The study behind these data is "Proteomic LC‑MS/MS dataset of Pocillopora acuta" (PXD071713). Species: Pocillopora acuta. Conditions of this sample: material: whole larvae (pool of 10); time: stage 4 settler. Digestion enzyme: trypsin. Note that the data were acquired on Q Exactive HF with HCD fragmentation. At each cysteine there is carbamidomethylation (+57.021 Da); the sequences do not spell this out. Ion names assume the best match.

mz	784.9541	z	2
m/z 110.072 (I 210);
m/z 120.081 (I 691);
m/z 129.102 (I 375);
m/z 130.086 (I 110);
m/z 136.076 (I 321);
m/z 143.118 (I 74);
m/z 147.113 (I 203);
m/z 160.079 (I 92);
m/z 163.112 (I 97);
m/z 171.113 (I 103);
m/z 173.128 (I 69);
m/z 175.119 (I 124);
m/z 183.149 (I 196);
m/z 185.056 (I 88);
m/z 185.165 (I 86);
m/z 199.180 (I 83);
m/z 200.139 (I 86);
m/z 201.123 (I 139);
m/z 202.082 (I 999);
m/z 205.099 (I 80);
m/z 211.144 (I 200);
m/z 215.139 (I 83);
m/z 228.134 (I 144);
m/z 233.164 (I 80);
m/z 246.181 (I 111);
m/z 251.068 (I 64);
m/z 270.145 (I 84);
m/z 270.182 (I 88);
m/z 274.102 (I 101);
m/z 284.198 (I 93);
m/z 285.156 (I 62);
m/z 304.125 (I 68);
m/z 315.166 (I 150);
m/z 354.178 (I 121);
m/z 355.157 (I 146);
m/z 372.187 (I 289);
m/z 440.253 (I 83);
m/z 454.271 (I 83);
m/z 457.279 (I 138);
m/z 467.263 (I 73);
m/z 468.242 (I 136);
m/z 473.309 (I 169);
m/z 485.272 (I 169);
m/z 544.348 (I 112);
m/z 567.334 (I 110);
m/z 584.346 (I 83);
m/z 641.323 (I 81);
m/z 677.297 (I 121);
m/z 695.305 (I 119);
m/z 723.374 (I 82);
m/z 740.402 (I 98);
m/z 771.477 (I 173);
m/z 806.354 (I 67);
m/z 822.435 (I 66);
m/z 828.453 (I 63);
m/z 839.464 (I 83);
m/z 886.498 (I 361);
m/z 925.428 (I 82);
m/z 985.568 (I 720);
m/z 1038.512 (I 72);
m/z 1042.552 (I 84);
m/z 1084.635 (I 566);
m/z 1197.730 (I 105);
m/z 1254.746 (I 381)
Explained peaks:
147.113  y1
246.181  y2
473.309  y4
544.348  y5
771.477  y7
886.498  y8
985.568  y9
1084.635  y10
1197.730  y11
1254.746  y12
202.082  b2
315.166  b3
372.187  b4
485.272  b5
584.346  b6
129.102  y1-18
130.086  y1-17
185.056  b2-17
354.178  b4-18
355.157  b4-17
467.263  b5-18
468.242  b5-17
457.279  a5
143.118  IG-28 internal
171.113  IG internal
200.139  NI-28 internal
228.134  NI internal
270.182  GLV internal
284.198  IGL internal
285.156  NIG internal
Sequence: SNIGLVVDNLANIVK - firm, 99%
Molecular formula: C69H121N19O22
Mass error: +0.2 ppm
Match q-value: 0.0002
Residues whose order the peaks leave open: S1-N2, N9-L10, N12-I13